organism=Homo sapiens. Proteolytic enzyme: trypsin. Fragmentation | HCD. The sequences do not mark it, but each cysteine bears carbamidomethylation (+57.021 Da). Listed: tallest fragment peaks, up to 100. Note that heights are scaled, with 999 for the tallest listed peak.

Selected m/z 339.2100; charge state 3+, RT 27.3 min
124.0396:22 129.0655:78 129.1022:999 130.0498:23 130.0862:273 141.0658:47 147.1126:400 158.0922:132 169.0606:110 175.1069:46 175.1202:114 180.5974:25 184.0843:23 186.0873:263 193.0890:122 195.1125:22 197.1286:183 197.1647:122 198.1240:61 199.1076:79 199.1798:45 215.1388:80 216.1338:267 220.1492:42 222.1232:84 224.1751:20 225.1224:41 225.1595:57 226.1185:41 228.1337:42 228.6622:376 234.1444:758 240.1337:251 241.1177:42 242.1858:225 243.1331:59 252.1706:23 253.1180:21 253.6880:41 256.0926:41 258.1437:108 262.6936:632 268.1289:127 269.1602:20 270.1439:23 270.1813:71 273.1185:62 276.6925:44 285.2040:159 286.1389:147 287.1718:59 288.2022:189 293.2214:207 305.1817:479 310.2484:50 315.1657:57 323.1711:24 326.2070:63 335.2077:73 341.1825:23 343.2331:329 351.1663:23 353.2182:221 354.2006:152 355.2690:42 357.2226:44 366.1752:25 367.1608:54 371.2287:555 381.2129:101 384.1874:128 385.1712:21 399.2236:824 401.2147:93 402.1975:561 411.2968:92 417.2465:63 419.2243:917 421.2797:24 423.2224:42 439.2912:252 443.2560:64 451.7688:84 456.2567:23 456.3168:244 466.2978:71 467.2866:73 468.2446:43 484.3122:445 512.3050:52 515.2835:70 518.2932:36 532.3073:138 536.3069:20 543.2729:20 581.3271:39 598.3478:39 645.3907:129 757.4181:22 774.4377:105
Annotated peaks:
m/z 129.1022: y1-18
m/z 419.2243: y4
m/z 234.1444: y2
m/z 402.1975: y4-17
m/z 371.2287: b3
m/z 305.1817: y3
m/z 484.3122: b4
m/z 147.1126: y1
m/z 343.2331: a3
m/z 130.0862: y1-17
m/z 216.1338: y2-18
m/z 186.0873: internal NA
m/z 456.3168: a4
m/z 242.1858: b2
m/z 353.2182: b3-18
m/z 354.2006: b3-17
m/z 532.3073: y5
m/z 158.0922: internal NA-28
m/z 645.3907: y6
m/z 258.1437: y5-17^2+
m/z 774.4377: y7
m/z 401.2147: y4-18
m/z 451.7688: y8^2+
m/z 215.1388: internal EI-28
m/z 467.2866: b4-17
m/z 466.2978: b4-18
m/z 515.2835: y5-17
m/z 443.2560: y8-17^2+
m/z 273.1185: internal NAS
m/z 243.1331: internal EI
m/z 287.1718: y3-18
m/z 225.1595: b2-17
m/z 228.1337: internal IN
m/z 225.1224: internal EI-18
m/z 224.1751: b2-18
Possible identities:
- IKEIINASK, 99%
Modifications: none; Elemental formula: C45H82N12O14; Calculated mass: 1014.6073 Da; Error: +0.8 ppm; Bonds covered: 8 of 8; Protein match: DNA-directed RNA polymerase III subunit RPC1 (POLR3A, O14802); Stretches of unproven order: none